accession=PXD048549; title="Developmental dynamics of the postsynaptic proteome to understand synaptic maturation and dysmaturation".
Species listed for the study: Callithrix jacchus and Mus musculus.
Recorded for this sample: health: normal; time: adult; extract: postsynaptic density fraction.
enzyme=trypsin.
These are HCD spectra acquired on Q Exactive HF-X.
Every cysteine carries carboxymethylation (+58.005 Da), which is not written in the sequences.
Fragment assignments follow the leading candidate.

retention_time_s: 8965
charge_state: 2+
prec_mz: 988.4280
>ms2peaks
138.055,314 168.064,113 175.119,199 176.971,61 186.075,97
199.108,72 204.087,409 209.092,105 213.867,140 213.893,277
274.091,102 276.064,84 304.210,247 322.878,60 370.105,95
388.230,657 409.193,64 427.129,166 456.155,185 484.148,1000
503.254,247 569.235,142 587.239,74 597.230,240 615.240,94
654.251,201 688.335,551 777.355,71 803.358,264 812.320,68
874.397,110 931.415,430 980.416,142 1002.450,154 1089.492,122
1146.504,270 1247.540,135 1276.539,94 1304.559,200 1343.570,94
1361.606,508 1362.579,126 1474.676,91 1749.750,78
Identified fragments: y1 = 175.119, a2 = 199.108, b2-H2O = 209.092, internal CGG = 276.064, b3-H2O = 370.105, y4 = 388.230, b4-H2O = 427.129, b5-H2O = 484.148, y5 = 503.254, b6-H2O = 597.230, b6 = 615.240, b7-H2O = 654.251, y8 = 688.335, y9 = 803.358, b9-H2O = 812.320, y10 = 874.397, y11 = 931.415, y12 = 1002.450, y13 = 1089.492, y14 = 1146.504, y15 = 1247.540, y16 = 1304.559, y17-H2O = 1343.570, y17 = 1361.606, y18 = 1474.676, y21 = 1749.750
Plausible peptides:
1. EPCGGLGGTGSAGADGGAN[Deamidated]GGVR [high, 99%]
Intensity explained: 70%; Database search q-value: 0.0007; From protein: Hyaluronan and proteoglycan link protein 4 (HAPLN4, A0A8I3VZB5); Protein positions: 228-250; Organism: Callithrix jacchus; Observed mass: 1974.841 Da; Residues whose order the peaks leave open: E1-P2, C3-G5, G16-A18, G20-V22